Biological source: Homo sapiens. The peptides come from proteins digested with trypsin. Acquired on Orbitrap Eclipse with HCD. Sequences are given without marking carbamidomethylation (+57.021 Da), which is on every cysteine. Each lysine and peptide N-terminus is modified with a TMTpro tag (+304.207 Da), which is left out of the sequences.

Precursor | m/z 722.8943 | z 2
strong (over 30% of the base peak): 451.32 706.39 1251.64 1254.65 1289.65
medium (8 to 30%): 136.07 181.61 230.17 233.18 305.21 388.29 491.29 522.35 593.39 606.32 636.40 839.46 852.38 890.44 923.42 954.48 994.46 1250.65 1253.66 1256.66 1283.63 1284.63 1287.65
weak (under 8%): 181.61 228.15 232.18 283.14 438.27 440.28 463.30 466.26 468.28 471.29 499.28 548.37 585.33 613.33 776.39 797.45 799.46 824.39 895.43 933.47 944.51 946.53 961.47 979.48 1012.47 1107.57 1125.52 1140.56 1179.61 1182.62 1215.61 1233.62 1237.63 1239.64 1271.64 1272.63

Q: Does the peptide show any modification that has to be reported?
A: Nope.

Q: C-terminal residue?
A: Lysine, K.

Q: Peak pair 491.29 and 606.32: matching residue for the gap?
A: Observed difference: 115.03. Matching residue: aspartate (D). Residue mass: 115.03.

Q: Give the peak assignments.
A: 451.32 [y1], 522.35 [y2], 593.39 [y3], 839.46 [y5], 954.48 [y6], 491.29 [b1], 606.32 [b2], 852.38 [b4], 923.42 [b5], 994.46 [b6], 463.30 [a1], 824.39 [a4], 895.43 [a5], 305.21 [tag ion]

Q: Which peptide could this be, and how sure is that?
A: {"WDDMAAK": "good, 90%"}

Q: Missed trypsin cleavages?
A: It has none.

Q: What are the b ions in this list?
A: b1, b2, b4, b5 and b6.

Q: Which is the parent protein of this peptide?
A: Nucleosome-remodeling factor subunit BPTF (BPTF, Q12830), residues 1919 to 1925.